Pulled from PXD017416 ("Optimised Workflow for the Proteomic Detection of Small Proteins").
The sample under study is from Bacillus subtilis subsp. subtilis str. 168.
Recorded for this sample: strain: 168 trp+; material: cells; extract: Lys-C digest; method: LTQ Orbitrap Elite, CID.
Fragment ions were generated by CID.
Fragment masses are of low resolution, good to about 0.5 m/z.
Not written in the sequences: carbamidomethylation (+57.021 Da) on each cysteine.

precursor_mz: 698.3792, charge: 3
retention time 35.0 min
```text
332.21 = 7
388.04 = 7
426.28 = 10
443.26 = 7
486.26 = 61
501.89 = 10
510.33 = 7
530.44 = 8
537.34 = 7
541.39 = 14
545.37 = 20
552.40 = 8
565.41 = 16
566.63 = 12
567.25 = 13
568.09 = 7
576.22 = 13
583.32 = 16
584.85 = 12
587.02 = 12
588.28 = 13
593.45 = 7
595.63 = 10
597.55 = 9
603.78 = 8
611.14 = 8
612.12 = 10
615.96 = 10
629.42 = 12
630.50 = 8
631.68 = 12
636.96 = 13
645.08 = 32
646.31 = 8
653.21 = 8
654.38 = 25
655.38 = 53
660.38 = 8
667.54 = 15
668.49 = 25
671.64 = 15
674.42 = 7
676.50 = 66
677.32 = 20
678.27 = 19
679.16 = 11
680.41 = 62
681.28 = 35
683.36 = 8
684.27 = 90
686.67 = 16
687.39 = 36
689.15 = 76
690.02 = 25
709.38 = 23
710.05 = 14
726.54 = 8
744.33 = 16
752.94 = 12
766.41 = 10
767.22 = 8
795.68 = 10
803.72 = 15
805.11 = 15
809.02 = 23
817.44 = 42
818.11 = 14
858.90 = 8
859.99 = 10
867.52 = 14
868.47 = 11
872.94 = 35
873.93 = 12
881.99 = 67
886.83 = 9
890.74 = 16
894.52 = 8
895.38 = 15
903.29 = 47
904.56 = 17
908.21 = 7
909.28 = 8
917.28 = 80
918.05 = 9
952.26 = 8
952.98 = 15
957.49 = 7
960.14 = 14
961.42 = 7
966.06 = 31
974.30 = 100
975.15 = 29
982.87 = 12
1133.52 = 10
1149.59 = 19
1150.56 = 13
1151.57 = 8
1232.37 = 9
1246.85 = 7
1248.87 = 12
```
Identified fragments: [(332.21, "y3 +ANK"), (676.50, "y6 +SEQ"), (904.56, "y8 +VE"), (615.96, "y11 2+ +RAV"), (684.27, "y12 2+ +H"), (890.74, "y16 2+"), (726.54, "b6"), (510.33, "b8 2+ +HR"), (595.63, "b10 2+ +AV"), (645.08, "b11 2+ +V"), (752.94, "b13 2+ +ES"), (817.44, "b14 2+ +E"), (917.28, "b16 2+ +QA"), (974.30, "b17 2+ +N"), (443.26, "y4-NH3"), (908.21, "b16-H2O 2+"), (709.38, "b12 2+ or b6-NH3"), (677.32, "y6 M+1")]
Plausible peptides:
  (+43.01)-NRVILSHRAVVESEQANK | likely, 75%
  other | unlikely, 25%
Measured neutral mass: 2092.116 Da